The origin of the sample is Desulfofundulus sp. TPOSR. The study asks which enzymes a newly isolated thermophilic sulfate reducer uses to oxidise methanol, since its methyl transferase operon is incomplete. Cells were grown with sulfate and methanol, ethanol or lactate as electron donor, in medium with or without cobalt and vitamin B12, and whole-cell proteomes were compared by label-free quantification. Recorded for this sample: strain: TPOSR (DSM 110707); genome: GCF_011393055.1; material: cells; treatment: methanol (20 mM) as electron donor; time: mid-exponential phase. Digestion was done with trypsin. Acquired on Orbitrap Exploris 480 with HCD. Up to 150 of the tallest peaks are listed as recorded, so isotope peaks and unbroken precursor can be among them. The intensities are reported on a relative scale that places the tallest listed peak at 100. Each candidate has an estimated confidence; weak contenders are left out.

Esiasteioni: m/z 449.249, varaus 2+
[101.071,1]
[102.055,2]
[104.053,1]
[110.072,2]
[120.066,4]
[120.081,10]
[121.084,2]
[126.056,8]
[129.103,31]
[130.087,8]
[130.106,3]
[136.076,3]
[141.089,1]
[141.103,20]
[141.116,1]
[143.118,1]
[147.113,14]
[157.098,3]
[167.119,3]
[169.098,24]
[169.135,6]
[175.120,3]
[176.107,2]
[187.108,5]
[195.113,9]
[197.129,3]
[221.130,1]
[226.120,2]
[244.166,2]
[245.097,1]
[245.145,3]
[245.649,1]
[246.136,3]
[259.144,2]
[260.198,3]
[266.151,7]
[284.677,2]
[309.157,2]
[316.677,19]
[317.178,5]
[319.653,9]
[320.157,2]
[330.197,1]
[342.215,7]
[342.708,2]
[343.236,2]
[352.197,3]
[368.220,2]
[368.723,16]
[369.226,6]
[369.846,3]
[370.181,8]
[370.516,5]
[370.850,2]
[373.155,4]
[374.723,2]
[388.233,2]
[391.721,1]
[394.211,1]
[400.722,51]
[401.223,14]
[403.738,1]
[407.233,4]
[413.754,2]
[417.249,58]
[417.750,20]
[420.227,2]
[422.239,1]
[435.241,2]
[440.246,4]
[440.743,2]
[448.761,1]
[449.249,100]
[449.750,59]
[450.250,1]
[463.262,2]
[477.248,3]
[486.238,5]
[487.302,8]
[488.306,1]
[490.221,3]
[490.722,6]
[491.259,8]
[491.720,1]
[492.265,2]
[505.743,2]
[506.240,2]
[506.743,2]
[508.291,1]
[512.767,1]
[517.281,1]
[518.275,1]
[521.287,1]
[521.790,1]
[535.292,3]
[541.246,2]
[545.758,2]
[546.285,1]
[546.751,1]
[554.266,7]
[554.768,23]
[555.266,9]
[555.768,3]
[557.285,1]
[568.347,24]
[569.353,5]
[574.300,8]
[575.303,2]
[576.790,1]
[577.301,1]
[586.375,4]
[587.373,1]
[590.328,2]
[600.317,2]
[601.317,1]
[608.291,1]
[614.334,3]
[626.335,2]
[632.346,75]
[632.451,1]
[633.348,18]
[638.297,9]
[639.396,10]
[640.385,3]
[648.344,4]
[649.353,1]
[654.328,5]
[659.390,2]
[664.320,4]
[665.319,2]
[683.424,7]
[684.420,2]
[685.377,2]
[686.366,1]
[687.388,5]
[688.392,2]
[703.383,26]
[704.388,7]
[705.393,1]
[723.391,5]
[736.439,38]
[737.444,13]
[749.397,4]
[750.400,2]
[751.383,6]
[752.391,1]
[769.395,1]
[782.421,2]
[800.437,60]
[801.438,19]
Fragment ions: 147.113 (y1 +K) | 260.198 (y2 +I) | 407.233 (y3 +M[Oxidation]) | 535.292 (y4 +Q) | 632.346 (y5 +P) | 316.677 (y5(2+)) | 703.383 (y6 +A) | 352.197 (y6(2+)) | 800.437 (y7 +P) | 400.722 (y7(2+)) | 195.113 (b2 +PP) | 266.151 (b3 +A) | 491.259 (b5 +PQ) | 638.297 (b6 +M[Oxidation]) | 751.383 (b7 +I) | 129.103 (y1-18) | 130.087 (y1-17) | 343.236 (y3-64) | 517.281 (y4-18) | 568.347 (y5-64) | 284.677 (y5-64(2+)) | 736.439 (y7-64) | 368.723 (y7-64(2+)) | 574.300 (b6-64) | 687.388 (b7-64) | 167.119 (a2) | 723.391 (a7) | 417.249 (precursor-64(2+)) | 440.246 (precursor-18(2+)) | 449.249 (precursor(2+)) | 373.155 (PQM[Oxidation] internal) | 394.211 (PAPQ internal) | 486.238 (PQM[Oxidation]I internal) | 541.246 (PAPQM[Oxidation] internal) | 654.328 (PAPQM[Oxidation]I internal) | 101.071 (imm(Q)) | 104.053 (imm(M)) | 130.106 (y1-18 13C) | 317.178 (y5(2+) 13C) | 369.226 (y7-64(2+) 13C) | 401.223 (y7(2+) 13C) | 417.750 (precursor-64(2+) 13C) | 449.750 (precursor(2+) 13C) | 450.250 (precursor(2+) 13C2) | 492.265 (b5 13C) | 569.353 (y5-64 13C) | 575.303 (b6-64 13C) | 633.348 (y5 13C) | 688.392 (b7-64 13C) | 704.388 (y6 13C) | 705.393 (y6 13C2) | 737.444 (y7-64 13C) | 752.391 (b7 13C) | 801.438 (y7 13C)
Call: PPAPQM[Oxidation]IK
Reliability: 99%
Elemental formula: C40H68N10O11S; Theoretical neutral mass: 896.4790 Da; Share of listed intensity explained: 71%; Bond coverage: 7 of 7; Termini: one end was not made by the enzyme; Residues whose order the peaks leave open: none